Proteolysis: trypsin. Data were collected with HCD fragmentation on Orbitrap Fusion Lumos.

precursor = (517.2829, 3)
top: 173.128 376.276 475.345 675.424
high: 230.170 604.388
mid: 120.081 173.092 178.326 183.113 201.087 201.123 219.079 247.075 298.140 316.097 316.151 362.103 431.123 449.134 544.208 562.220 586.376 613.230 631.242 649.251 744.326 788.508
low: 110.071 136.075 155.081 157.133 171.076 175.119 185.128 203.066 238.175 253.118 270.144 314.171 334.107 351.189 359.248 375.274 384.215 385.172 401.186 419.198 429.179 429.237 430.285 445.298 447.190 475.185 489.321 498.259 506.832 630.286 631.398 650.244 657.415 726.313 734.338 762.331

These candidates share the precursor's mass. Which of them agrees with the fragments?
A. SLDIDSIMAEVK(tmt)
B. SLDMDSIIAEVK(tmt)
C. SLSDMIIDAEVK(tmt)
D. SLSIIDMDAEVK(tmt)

Choice B (SLDMDSIIAEVK(tmt)). Matched b and y ion counts: 8 for A, 12 for B, 6 for C and 6 for D.

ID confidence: almost certain
Fragment annotation: 157.133 (internal-IA-CO), 173.092 (internal-AE-CO), 173.128 (a2), 183.113 (b2-H2O), 185.128 (internal-IA), 201.087 (internal-AE), 201.123 (b2), 203.066 (internal-DS), 219.079 (internal-DM-CO), 230.170 (tag ion), 238.175 (y2(2+)), 247.075 (internal-DM), 298.140 (b3-H2O), 314.171 (internal-IAE), 316.097 (internal-MDS-H2O), 316.151 (b3), 334.107 (internal-MDS), 359.248 (y1-NH3), 362.103 (internal-DMD), 376.276 (y1), 419.198 (a4), 429.179 (b4-H2O), 429.237 (internal-DSII), 447.190 (b4), 449.134 (internal-DMDS), 475.185 (internal-LDMD), 475.345 (y2), 544.208 (b5-H2O), 562.220 (b5), 586.376 (y3-H2O), 604.388 (y3), 631.242 (b6-H2O), 649.251 (b6), 657.415 (y4-H2O), 675.424 (y4), 734.338 (a7), 744.326 (b7-H2O), 762.331 (b7), 788.508 (y5)